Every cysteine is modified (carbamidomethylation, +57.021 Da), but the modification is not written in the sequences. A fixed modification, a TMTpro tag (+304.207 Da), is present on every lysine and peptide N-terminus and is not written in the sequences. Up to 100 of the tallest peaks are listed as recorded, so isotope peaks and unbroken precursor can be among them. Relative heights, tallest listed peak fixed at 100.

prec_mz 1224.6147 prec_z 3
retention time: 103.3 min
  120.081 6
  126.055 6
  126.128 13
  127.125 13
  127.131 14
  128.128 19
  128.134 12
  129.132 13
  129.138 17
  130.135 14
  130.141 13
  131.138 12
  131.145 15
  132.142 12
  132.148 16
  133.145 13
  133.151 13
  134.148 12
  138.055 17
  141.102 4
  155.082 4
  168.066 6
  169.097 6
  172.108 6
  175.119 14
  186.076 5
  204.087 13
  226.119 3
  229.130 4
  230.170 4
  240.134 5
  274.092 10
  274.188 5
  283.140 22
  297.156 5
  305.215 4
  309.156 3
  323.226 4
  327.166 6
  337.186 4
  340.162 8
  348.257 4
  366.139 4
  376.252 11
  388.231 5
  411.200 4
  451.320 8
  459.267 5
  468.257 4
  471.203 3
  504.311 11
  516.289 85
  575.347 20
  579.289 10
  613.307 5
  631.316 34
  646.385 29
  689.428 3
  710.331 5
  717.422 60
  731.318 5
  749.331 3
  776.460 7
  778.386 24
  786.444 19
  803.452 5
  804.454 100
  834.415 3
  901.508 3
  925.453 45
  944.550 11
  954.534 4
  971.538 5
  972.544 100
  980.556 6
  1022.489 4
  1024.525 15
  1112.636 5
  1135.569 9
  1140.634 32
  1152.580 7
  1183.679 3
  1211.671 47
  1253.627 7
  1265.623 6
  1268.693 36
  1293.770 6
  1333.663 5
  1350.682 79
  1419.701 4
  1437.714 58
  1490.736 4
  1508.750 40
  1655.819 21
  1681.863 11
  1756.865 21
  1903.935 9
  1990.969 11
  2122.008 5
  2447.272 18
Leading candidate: AQAAASPAPAAGPGQMSFTFASPTQVFFDGANVR (99%)
Modifications: only the fixed ones
Theoretical neutral mass: 3670.8163 Da
Error: +1.6 ppm
Explained intensity: 88%
Bonds covered: 30 of 33
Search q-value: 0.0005
Precursor neutral mass: 3670.822 Da
Assigned peaks:
120.081: Imm-F
126.128: reporter ion
127.125: reporter ion
127.131: reporter ion
128.128: reporter ion
128.134: reporter ion
129.132: reporter ion
129.138: reporter ion
130.135: reporter ion
130.141: reporter ion
131.138: reporter ion
131.145: reporter ion
132.142: reporter ion
132.148: reporter ion
133.145: reporter ion
133.151: reporter ion
134.148: reporter ion
141.102: int(PA-CO)
155.082: int(GP)
169.097: int(PA)
175.119: y1
226.119: int(AGP)
240.134: int(APA)
274.188: y2
283.140: int(PGQ)
297.156: int(PAAG)
305.215: cleaved tag
309.156: int(PTQ-H2O)
327.166: int(PTQ)
337.186: int(PAPA)
340.162: int(GPGQ)
348.257: a1
376.252: b1
388.231: y3
459.267: y4
504.311: b2
516.289: y5
575.347: b3
613.307: y6-H2O
631.316: y6
646.385: b4
689.428: a5
717.422: b5
776.460: a6
778.386: y7
786.444: b6-H2O
804.454: b6
901.508: b7
925.453: y8
944.550: a8
954.534: b8-H2O
972.544: b8
1024.525: y9
1112.636: a10
1140.634: b10
1152.580: y10
1183.679: a11
1211.671: b11
1253.627: y11
1268.693: b12
1333.663: y12-NH3
1350.682: y12
1419.701: y13-H2O
1437.714: y13
1490.736: y14-H2O
1508.750: y14
1655.819: y15
1681.863: b16
1756.865: y16
1903.935: y17
1990.969: y18
2122.008: y19

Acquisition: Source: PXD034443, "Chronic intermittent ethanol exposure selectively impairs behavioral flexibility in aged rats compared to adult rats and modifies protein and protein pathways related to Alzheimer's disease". The sample was taken from Rattus norvegicus. The sample: material: hippocampus; time: young adult (8 weeks old at start); tmt mix: ethanol gavage and water gavage rats; fraction: 9. Protein digestion was performed with trypsin. The mass spectrometer was Q Exactive HF.